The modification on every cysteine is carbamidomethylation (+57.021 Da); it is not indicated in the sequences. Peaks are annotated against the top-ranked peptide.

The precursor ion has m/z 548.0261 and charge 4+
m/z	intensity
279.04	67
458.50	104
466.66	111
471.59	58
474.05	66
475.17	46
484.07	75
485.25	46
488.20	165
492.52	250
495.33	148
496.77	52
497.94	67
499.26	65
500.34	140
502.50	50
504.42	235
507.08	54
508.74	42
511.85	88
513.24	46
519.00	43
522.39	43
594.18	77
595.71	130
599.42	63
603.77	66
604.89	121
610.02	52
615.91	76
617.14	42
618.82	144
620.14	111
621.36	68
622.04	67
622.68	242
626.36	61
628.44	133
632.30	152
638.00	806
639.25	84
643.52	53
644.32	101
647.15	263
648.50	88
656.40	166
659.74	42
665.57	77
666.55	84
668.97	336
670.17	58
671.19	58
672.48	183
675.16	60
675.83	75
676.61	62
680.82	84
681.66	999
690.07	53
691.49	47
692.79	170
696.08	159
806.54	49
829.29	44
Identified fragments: {"y2": 279.04, "y8²⁺": 492.52, "y10²⁺": 599.42, "b16³⁺": 604.89, "b17³⁺": 638.00, "b6": 644.32, "y17³⁺": 668.97, "y11²⁺": 680.82, "b18³⁺": 681.66, "b8": 829.29}
Peptide call: NACRAAGKYLTKGKEYVME (0.99)
PTMs: only the fixed ones
Molecular formula: C94H153N27O29S2
Monoisotopic mass: 2188.0769 Da
Error: -0.7 ppm
Explained intensity: 36%
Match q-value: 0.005
From protein: Obg-like ATPase 1 (SPAC27E2.03c, O13998)
Residues: 362-380

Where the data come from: The sample analysed here came from Schizosaccharomyces pombe OY26. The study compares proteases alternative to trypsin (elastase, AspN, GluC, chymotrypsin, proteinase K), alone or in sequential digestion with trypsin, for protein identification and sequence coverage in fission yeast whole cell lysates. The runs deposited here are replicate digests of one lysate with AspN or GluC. Sample details: strain: oy26; material: whole cell lysate; extract: in-gel digest with GluC. Proteins were digested with Glu-C. The mass spectrometer used was LTQ Orbitrap Elite, with CID as the fragmentation method. Expect fragment mass errors of up to 0.5 m/z.